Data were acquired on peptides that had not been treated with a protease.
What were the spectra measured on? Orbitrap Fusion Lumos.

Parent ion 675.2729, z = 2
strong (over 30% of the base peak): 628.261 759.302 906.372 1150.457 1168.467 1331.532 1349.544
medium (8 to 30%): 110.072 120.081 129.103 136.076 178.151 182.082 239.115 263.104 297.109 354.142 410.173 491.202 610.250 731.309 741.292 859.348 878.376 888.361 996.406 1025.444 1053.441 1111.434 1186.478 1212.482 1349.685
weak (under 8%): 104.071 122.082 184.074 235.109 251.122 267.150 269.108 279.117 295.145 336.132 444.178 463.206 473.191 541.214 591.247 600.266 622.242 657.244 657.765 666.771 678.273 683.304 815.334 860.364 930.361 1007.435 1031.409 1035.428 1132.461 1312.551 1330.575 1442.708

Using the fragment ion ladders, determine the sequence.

Precursor m/z 675.2729, charge 2+, neutral mass 1348.531 Da.

y ions in order from the C-terminus, measured from water plus a proton (19.018):
y1 182.082: +163.064 = Y
y2 297.109: +115.027 = D
y3 444.178: +147.069 = F
y4 591.247: +147.069 = F
y6 859.348: +268.101 = possibly H + M (order not shown)
y7 996.406: +137.058 = H
y8 1111.434: +115.028 = D
y9 1212.482: +101.048 = T
Delta (MH+ - last y): 137.06 = H

b ladder, starting at 1.007 for a proton, read from the N-terminus:
b2 239.115: +238.108 = possibly H + T (order not shown)
b3 354.142: +115.027 = D
b4 491.202: +137.060 = H
b5 628.261: +137.059 = H
b6 759.302: +131.041 = M
b7 906.372: +147.070 = F
b8 1053.441: +147.069 = F
b9 1168.467: +115.026 = D
Step from the final b ion to the whole peptide (MH+ - H2O): 163.06 = Y

The sequence assigned to this spectrum is HTDHHMFFDY, and its computed mass is 1348.530 Da.

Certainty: very high
What each peak is: 182.08 is y(1); 297.11 is y(2); 444.18 is y(3); 591.25 is y(4); 859.35 is y(6); 996.41 is y(7); 1111.43 is y(8); 1212.48 is y(9); 239.12 is b(2); 354.14 is b(3); 491.20 is b(4); 628.26 is b(5); 759.30 is b(6); 906.37 is b(7); 1053.44 is b(8); 1168.47 is b(9); 336.13 is b(3)-H2O; 473.19 is b(4)-H2O; 610.25 is b(5)-H2O; 741.29 is b(6)-H2O; 888.36 is b(7)-H2O; 1035.43 is b(8)-H2O; 1150.46 is b(9)-H2O; 463.21 is a(4); 600.27 is a(5); 731.31 is a(6); 878.38 is a(7); 1025.44 is a(8); 1349.54 is precursor; 235.11 is FD-CO internal; 251.12 is MF-CO internal; 263.10 is FD internal; 267.15 is FF-CO internal; 269.11 is HM internal; 279.12 is MF internal; 295.15 is FF internal; 410.17 is FFD internal; 541.21 is MFFD internal; 110.07 is immonium H; 120.08 is immonium F; 136.08 is immonium Y